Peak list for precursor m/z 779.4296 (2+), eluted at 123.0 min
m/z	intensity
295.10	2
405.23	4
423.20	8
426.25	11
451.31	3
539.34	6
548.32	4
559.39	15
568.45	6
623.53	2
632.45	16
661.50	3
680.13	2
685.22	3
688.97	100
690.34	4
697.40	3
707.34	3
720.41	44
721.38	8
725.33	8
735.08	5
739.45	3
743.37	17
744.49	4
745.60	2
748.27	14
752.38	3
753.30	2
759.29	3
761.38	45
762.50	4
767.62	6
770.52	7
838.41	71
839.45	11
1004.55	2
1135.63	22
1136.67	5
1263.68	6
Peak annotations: y1 451.31 | y4 838.41 | b4 720.41 | y3-NH3 707.34 | parent-H2O 2+ 770.52 | b4 isotope 721.38 | y4 isotope 839.45
Match: (+304.21)-ANTENWSK(+304.21), 0.65
Measured neutral mass: 1556.845 Da

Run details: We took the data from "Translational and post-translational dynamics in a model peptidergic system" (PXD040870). The analysed material came from Rattus norvegicus. Experimental condition: strain: Sprague Dawley; material: supraoptic nucleus (neuronal cell bodies); group: treatments mixed within TMT plex: control and 48 h water deprivation; fraction: 12. Digestion of the proteins employed trypsin. Which instrument and fragmentation? Orbitrap Fusion Lumos and CID. The fragment scans are low resolution (about ±0.5 m/z).